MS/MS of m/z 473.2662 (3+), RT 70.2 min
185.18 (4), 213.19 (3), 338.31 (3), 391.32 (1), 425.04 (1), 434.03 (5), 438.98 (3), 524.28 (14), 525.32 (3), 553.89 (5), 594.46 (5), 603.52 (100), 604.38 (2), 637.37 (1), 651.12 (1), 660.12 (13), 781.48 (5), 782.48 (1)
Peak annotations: 185.18 a2, 213.19 b2, 338.31 y2, 438.98 b8-18^2, 524.28 y4, 525.32 y4 isotope, 553.89 y9^2, 594.46 y10-18^2, 603.52 y10^2, 637.37 y5, 660.12 y11^2, 781.48 b7, 782.48 b7 isotope
Match: VLVRPDTLGEYR
Confidence in the match: firm, 99%
Competing matches: none
Modified residues: none; Calculated mass: 1416.7725 Da; Intensity explained: 94%; Cleavages seen: 6 of 11; Source protein: Interference hedgehog (ihog, Q9VM64); Residues: 120-131; Species: Drosophila melanogaster; Residues whose order the peaks leave open: R4-T7, G9-E10, Y11-R12

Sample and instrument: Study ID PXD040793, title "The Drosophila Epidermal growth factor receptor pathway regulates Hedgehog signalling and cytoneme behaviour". Organism: Drosophila melanogaster. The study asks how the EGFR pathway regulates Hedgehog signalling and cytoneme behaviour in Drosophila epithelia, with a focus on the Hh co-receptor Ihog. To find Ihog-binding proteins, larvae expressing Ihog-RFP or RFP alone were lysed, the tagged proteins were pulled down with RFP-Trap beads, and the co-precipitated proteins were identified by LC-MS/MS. Recorded for this sample: material: whole larvae; genotype: act-Gal4, Gal80ts > UAS-Ihog-RFP; treatment: RFP-Trap pull-down of Ihog-RFP; time: 18 h transgene expression; extract: RFP-Trap immunoprecipitate. enzyme=trypsin. Spectra were recorded on LTQ Orbitrap Velos using CID fragmentation. Fragment tolerance: 0.5 m/z.